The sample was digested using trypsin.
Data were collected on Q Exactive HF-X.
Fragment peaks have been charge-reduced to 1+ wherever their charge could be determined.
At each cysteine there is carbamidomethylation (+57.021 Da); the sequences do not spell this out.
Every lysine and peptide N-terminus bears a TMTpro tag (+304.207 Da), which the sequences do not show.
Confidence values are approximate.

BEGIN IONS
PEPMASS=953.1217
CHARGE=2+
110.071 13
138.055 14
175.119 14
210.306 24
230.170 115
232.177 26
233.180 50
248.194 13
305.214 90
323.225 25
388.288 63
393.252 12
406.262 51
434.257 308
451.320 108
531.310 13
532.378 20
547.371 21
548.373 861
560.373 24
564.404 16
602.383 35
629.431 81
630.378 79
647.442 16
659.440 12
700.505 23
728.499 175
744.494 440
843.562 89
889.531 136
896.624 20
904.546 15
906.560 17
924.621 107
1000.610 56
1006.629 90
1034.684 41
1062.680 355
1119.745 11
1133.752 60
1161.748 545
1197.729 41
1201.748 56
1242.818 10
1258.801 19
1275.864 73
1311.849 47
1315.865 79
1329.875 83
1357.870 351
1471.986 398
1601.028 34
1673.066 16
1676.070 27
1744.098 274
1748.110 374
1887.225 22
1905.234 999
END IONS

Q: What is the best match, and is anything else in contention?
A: EPVKVPVPK
Chance of being right: 0.99

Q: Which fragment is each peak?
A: 305.21 = intact tag | 393.25 = internal-VPVP | 406.26 = a_1 | 434.26 = b_1 | 451.32 = y_1 | 531.31 = b_2 | 532.38 = internal-VK | 548.37 = y_2 | 602.38 = a_3 | 629.43 = y_3-H2O | 630.38 = b_3 | 647.44 = y_3 | 728.50 = internal-PVKV | 744.49 = y_4 | 843.56 = y_5 | 924.62 = internal-PVKVPV | 1034.68 = a_4 | 1062.68 = b_4 | 1133.75 = a_5 | 1161.75 = b_5 | 1258.80 = b_6 | 1275.86 = y_6 | 1329.88 = a_7 | 1357.87 = b_7 | 1471.99 = y_8 | 1905.23 = parent

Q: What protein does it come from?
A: Titin (TTN, A0A9F5I8Y1), residues 561 to 569.

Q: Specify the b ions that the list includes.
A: b1, b2, b3, b4, b5, b6 and b7.

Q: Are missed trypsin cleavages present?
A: Count: 1. Location: after K4.